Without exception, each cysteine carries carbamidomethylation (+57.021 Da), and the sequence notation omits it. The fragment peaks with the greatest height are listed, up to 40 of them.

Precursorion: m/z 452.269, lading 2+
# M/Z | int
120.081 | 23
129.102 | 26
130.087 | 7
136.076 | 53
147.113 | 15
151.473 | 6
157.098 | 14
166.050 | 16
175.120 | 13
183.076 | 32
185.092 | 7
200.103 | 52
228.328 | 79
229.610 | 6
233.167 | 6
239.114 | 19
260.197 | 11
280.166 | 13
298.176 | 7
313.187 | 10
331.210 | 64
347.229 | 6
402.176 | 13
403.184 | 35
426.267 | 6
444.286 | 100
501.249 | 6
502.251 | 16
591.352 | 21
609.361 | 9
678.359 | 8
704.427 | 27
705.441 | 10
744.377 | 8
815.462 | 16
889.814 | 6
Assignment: AQLFPSLK
ID confidence: 99%
Cleavages seen: 6 of 7 | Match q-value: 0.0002 | Source protein: Probable amino-acid ABC transporter-binding protein HI_1080 (NCTC10529_01870, A0AAX2J5T9) | Residues: 101-108 | Species: Kingella kingae | Measured neutral mass: 902.523 Da | Stretches of unproven order: A1-Q2
Labelled peaks: 444.286 y4, 200.103 b2, 183.076 b2-NH3, 704.427 y6, 129.102 y1-H2O, 120.081 Imm-F, 591.352 y5, 815.462 y7-NH3, 147.113 y1, 157.098 int. PS-CO, 280.166 int. PSL-H2O, 260.197 y2, 313.187 b3, 185.092 int. PS, 130.087 y1-NH3, 298.176 int. PSL, 347.229 y3, 426.267 y4-H2O

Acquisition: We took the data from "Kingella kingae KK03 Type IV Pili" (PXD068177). Biological source: Kingella kingae PYKK081. Sample details: strain: KK03; genotype: wild type; material: purified type IV pili; medium: chocolate agar. Digestion enzyme: trypsin. The peptides were measured on Orbitrap Exploris 480.